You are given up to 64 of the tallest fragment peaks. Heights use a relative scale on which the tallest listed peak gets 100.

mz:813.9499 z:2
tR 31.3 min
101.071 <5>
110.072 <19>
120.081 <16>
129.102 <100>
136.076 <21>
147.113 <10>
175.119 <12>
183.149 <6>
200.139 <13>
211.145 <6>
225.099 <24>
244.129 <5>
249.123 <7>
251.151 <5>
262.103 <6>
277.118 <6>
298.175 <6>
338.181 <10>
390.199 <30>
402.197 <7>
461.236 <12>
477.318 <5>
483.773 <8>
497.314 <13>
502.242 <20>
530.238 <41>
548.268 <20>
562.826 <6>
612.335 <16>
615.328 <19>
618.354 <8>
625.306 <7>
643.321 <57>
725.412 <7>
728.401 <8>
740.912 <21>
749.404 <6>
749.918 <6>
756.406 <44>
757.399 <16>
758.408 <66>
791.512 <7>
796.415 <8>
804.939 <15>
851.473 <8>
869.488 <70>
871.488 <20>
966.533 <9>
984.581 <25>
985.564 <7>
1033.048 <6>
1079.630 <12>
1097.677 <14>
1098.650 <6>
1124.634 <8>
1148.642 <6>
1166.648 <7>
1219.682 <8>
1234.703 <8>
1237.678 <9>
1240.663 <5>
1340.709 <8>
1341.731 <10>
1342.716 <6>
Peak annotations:
262.103	y2 +DQ
390.199	y3 +K
461.236	y4 +A
548.268	y5 +S
758.408	y7 +PI
871.488	y8 +L
984.581	y9 +I
1097.677	y10 +I
1234.703	y11 +H
530.238	b5
643.321	b6 +I
756.406	b7 +I
869.488	b8 +L
966.533	b9 +P
483.773	b9²⁺
1079.630	b10 +I
1166.648	b11 +S
1237.678	b12 +A
740.912	b14²⁺ +KD
625.306	b6-H2O
851.473	b8-H2O
1148.642	b11-H2O
1219.682	b12-H2O
502.242	a5
615.328	a6
804.939	p-H2O²⁺
183.149	int(LP-CO)
200.139	int(AK)
211.145	int(LP)
244.129	int(KD)
249.123	int(TF)
251.151	int(HI)
298.175	int(PIS)
402.197	int(SAKD)
477.318	int(HIIL)
612.335	int(PISAKD)
101.071	immonium Q
110.072	immonium H
120.081	immonium F
Interpretation: GSTFHIILPISAKDQ
Confidence: high
Also possible: nothing close
Mass error: +4.6 ppm; Share of listed intensity explained: 68%; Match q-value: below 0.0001; Organism: Methanococcus maripaludis; Measured neutral mass: 1625.885 Da; Residues whose order the peaks leave open: G1-F4

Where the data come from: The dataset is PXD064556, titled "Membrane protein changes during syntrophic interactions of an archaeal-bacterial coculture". Species listed for the study: Nitratidesulfovibrio vulgaris str. Hildenborough and Methanococcus maripaludis S2. Sample details: treatment: monoculture; material: whole cells; medium: CCMA medium, anaerobic, 37 °C; time: stationary phase. The protease here was trypsin. Precursors were fragmented using HCD; instrument: Orbitrap Exploris 480.